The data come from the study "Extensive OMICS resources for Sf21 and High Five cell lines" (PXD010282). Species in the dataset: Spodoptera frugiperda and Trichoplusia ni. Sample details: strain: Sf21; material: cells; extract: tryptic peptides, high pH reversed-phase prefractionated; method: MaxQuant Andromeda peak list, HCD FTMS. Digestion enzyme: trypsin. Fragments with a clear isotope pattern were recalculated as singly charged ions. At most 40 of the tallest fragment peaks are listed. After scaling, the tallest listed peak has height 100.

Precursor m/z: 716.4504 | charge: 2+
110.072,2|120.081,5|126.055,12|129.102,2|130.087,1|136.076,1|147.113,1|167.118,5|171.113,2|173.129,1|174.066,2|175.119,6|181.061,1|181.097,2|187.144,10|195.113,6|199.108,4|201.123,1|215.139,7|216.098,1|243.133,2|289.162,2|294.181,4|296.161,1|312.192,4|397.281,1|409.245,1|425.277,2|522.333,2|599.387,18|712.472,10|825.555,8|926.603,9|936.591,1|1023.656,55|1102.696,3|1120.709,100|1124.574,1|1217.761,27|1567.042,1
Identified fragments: 175.119: y(1) +R; 599.387: y(5); 712.472: y(6) +L; 825.555: y(7) +I; 926.603: y(8) +T; 1023.656: y(9) +P; 1120.709: y(10) +P; 1217.761: y(11) +P; 215.139: b(2) +TL; 312.192: b(3) +P; 409.245: b(4) +P; 1102.696: y(10)-H2O; 294.181: b(3)-H2O; 187.144: a(2); 167.118: int(PP-CO); 171.113: int(PT-CO); 181.097: int(PT-H2O); 195.113: int(PP); 199.108: int(PT); 296.161: int(PPT); 425.277: int(PTIL)
Shortlist:
1) TLPPPTILPLTIR, confident
Chemical formula: C68H118N16O17
Precursor error: +0.1 ppm
Bonds covered: 8 of 12
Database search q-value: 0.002
Precursor neutral mass: 1430.886 Da
Order not fixed by the main ion series: T1-L2, P9-I12